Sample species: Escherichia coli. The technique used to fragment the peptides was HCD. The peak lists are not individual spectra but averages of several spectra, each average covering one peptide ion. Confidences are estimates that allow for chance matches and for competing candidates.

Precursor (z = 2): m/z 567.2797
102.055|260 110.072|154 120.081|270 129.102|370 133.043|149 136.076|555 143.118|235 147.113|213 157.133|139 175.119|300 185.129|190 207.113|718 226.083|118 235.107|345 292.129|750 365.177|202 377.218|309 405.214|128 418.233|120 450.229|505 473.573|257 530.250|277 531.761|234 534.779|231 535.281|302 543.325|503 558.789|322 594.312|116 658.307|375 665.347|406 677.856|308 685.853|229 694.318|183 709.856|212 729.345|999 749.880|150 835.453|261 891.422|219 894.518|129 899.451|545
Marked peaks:
175.119,y_1
530.250,y_4
658.307,y_5
729.345,y_6
365.177,y_6++
899.451,y_8
450.229,y_8++
531.761,y_9++
235.107,b_2
292.129,b_3
405.214,b_4
594.312,y_5-CH4SO
665.347,y_6-CH4SO
835.453,y_8-CH4SO
418.233,y_8-CH4SO++
207.113,a_2
377.218,a_4
535.281,parent-CH4SO++
157.133,int IA-CO
185.129,int IA
110.072,immonium H
136.076,immonium Y
Putative IDs:
1. AYGIAQAM(+15.99)HR (99%)
Chemical formula: C48H76N16O14S
Calculated monoisotopic mass: 1132.5448 Da
Explained intensity: 65%
Backbone bonds with an ion: 7 of 9
Source protein: Enoyl-[acyl-carrier-protein] reductase [NADH] FabI (fabI, P0AEK4)
Order taken from the database: A7-H9